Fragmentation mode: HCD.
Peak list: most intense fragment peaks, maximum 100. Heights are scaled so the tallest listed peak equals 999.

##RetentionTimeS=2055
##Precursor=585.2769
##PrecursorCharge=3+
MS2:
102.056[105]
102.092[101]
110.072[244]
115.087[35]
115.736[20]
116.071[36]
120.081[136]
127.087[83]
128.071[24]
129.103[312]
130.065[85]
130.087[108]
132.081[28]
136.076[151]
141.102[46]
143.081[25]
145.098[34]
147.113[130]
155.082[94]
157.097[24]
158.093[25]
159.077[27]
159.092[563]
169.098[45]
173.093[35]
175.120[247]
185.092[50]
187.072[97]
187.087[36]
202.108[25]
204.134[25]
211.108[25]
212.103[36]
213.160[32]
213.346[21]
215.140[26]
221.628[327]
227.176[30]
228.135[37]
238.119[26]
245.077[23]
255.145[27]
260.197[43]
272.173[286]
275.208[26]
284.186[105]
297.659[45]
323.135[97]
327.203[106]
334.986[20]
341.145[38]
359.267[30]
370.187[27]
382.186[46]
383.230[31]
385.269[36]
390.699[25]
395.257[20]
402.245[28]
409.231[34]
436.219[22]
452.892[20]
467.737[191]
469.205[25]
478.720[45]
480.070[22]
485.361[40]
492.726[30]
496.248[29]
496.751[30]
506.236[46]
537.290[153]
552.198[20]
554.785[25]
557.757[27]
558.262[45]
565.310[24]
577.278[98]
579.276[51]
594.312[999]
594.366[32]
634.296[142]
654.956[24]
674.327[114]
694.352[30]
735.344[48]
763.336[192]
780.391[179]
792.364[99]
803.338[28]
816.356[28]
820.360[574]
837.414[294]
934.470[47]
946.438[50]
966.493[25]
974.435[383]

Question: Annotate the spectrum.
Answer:
ion	m/z
y6	594.31
b8	820.36
imm W	159.09
b10	974.44
y8	837.41
y2	272.17
y1	175.12
imm H	110.07
b7	763.34
y9^2	467.74
y7	780.39
y5	537.29
imm Y	136.08
b6	634.30
imm E	102.06
a8	792.36
b5	577.28
internal GE	187.07
internal GP	155.08
internal GP-28	127.09
prec-18^3	579.28
a10	946.44
a7	735.34
y9	934.47
b4	506.24
y7-17^2	382.19
y6^2	297.66
b10-18^2	478.72
internal GEGP	341.15
internal GPG	212.10
y3	409.23
y10^2 M+1	496.75
y10^2	496.25
b8-17	803.34
internal GE-28	159.08
y2-17	255.15
y7^2	390.70
y1-17	158.09

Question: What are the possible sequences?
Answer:
  RYGEAGEGPGWGGAHPR - 99%

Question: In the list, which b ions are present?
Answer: b4, b5, b6, b7, b8 and b10.